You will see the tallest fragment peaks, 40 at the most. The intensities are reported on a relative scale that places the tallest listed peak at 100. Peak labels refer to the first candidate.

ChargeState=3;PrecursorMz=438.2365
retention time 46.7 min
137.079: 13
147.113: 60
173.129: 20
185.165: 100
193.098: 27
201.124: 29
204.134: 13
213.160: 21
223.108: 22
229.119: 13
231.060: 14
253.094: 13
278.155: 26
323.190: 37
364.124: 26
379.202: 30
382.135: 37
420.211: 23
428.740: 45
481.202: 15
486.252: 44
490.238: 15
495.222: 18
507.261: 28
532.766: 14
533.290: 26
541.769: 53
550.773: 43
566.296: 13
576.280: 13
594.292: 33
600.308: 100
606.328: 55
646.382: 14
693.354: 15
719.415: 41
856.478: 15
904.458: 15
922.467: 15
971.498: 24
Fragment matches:
147.113  y1
185.165  a2
201.124  int(VE-CO)
213.160  b2
229.119  int(VE)
253.094  int(DH)
278.155  y2
364.124  int(EDH-H2O)
379.202  y3
382.135  int(EDH)
428.740  y7++
481.202  int(VEDH)
486.252  y8++
490.238  y4-NH3
495.222  int(EDHL)
507.261  y4
541.769  y9-H2O++
550.773  y9++
566.296  a5
576.280  b5-H2O
594.292  b5
600.308  y10++
606.328  y5
719.415  y6
856.478  y7
971.498  y8
Ranking: {"IVEDHLVQTMK": "confident"}
Molecular formula: C57H97N15O18S
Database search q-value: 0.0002
From protein: glutamate dehydrogenase [NAD(P)(+)] (RvY_13295-1, A0A1D1VP89)
Precursor neutral mass: 1311.688 Da

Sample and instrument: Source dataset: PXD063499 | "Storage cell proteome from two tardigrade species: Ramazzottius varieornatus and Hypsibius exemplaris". The study's record names Ramazzottius varieornatus and Hypsibius exemplaris. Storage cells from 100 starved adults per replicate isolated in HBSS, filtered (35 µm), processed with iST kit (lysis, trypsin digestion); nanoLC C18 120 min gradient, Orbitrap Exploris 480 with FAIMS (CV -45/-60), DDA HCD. Proteins were cut into peptides with trypsin. For these measurements the instrument was Orbitrap Exploris 480 and fragmentation was done by HCD.